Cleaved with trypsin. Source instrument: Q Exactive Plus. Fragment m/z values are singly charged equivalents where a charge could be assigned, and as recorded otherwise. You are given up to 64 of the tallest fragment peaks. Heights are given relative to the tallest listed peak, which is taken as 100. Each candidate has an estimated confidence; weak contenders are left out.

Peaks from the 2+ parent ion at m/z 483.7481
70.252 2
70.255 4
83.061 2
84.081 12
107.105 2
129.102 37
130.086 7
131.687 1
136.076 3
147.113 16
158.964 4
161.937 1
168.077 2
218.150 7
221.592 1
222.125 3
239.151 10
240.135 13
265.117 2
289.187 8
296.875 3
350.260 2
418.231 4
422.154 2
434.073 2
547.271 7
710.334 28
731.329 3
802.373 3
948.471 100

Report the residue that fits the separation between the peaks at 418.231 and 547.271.
With a residue mass of 129.043, glutamate (E) matches the gap of 129.040.

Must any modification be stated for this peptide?
Modifications to report: none.

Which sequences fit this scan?
QKYEEAAK (0.99)

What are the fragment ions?
147.113: y1, 218.150: y2, 289.187: y3, 418.231: y4, 547.271: y5, 710.334: y6, 129.102: y1-H2O, 130.086: y1-NH3, 239.151: b2-H2O, 240.135: b2-NH3, 731.329: b6-H2O, 802.373: b7-H2O, 422.154: internal YEE, 84.081: imm. K-NH3, 136.076: imm. Y

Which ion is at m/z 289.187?
mz=289.187; ion=y3; description=the last 3 residues (AAK), charge 1+